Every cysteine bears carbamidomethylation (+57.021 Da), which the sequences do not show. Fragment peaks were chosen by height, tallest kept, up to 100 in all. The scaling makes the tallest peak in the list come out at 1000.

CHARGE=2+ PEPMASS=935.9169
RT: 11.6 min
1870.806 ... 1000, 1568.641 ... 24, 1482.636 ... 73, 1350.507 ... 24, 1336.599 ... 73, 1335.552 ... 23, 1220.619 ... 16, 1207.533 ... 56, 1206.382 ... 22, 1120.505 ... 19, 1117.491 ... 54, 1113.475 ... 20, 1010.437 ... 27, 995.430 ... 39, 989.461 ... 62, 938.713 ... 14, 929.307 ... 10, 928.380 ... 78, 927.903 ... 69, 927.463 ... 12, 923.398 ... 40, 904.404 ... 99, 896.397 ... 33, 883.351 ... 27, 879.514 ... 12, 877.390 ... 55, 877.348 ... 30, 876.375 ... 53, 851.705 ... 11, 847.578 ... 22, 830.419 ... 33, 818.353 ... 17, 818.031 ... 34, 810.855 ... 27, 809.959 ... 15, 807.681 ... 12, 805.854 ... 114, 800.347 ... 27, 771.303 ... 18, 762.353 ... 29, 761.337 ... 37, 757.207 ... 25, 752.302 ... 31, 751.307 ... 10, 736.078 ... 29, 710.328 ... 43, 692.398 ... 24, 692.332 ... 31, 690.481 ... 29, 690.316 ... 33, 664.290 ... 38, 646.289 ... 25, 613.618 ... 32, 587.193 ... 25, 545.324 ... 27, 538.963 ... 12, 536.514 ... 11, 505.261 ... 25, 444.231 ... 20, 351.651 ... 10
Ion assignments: prec 1870.806, y15 2+ 805.854, y14 1482.636, y10 989.461, y12 1207.533, y9 876.375, b8 995.430, b5 664.290, y7 690.316, b14 1568.641, y11 1120.505, b7-CH4SO 818.353, b6 751.307
Candidates, best first:
* M(+15.99)IQM(+15.99)QSMLDAADNSGAR: firm
Modified residues: oxidation on M1 and oxidation on M4
Chemical formula: C72H123N23O29S3
Calculated mass: 1869.8019 Da
Error: +9.3 ppm
Intensity explained: 52%
Bonds covered: 8 of 16
Stretches of unproven order: M1-I2, M4-Q5, D9-A10, A11-S14, G15-R17

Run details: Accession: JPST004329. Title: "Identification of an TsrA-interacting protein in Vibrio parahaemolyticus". The sample: organism: Vibrio parahaemolyticus; strain: RIMD2210633. Digestion was done with trypsin.